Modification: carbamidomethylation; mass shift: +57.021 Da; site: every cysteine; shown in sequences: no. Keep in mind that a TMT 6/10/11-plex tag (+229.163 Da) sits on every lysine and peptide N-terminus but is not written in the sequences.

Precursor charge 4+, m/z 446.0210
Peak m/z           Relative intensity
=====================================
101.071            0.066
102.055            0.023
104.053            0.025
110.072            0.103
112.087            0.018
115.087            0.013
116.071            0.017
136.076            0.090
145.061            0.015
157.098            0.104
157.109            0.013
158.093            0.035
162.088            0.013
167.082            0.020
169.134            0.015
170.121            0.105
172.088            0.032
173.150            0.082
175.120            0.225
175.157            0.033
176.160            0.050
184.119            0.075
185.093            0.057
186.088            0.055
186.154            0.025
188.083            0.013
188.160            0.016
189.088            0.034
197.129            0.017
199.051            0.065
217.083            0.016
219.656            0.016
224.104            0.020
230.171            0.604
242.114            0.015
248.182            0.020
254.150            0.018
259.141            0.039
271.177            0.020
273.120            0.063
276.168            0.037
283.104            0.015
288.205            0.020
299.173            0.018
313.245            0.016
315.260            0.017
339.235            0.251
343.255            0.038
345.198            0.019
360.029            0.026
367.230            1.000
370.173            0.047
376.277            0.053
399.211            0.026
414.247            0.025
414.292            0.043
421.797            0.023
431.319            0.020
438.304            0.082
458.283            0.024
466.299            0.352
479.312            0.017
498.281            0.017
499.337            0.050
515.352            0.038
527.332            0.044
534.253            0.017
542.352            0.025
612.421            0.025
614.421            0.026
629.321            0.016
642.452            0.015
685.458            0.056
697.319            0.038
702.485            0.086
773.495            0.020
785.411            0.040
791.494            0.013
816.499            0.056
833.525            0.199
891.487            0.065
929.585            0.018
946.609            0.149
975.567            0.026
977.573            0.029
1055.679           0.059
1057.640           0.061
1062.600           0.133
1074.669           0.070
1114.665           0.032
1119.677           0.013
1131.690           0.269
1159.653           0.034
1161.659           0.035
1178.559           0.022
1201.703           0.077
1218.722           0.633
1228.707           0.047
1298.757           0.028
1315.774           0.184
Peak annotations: 367.23 b1 | 1218.72 y9 | 230.17 cleaved tag | 466.30 b2 | 1131.69 y8 | 339.24 a1 | 175.12 y1 | 833.53 y5 | 1315.77 y10 | 946.61 y6 | 157.10 int(PS-CO) | 110.07 imm(H) | 702.49 y4 | 438.30 a2 | 1201.70 y9-NH3 | 184.12 b1²⁺ | 1074.67 y7 | 101.07 imm(Q) | 273.12 int(SGQ) | 1057.64 y7-NH3 | 185.09 int(PS) | 685.46 y4-NH3 | 816.50 y5-NH3 | 186.09 int(GQ) | 370.17 int(PSGQ) | 515.35 y2-NH3 | 158.09 y1-NH3 | 1114.67 y8-NH3 | 1298.76 y10-NH3 | 614.42 y3-NH3 | 104.05 imm(M) | 224.10 int(PSG-H2O) | 167.08 int(PS-H2O) | 345.20 b5-H2O²⁺ | 929.59 y6-NH3 | 299.17 int(GQI) | 112.09 imm(R-NH3) | 197.13 int(VP) | 169.13 int(VP-CO) | 145.06 int(SG) | 242.11 int(PSG) | 157.11 y1-H2O
Candidate: HVPSGQIMAVKR, 0.99
Elemental formula: C73[13C]8H139N21[15N]2O19S; Monoisotopic mass: 1780.0547 Da; Precursor error: +0.1 ppm; Matched intensity: 73%; Bond coverage: 9 of 11; Protein match: Dual specificity mitogen-activated protein kinase kinase 6 (MAP2K6, P52564); Protein's organism: Homo sapiens; Neutral mass: 1780.055 Da

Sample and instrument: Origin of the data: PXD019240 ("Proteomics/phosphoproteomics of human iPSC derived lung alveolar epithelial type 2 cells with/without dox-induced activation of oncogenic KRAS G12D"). The sample originates from Homo sapiens. The sample: strain: iPSC line with NKX2-1 GFP and SFTPC tdTomato reporters; material: iPSC-derived alveolar epithelial type 2 cells; genotype: doxycycline-inducible KRAS G12D in AAVS1; extract: whole proteome; tmt mix: doxycycline vs vehicle. Proteins were subjected to digestion with trypsin. Acquired on Q Exactive HF-X. The software merged each recognised isotope cluster into one peak at charge 1.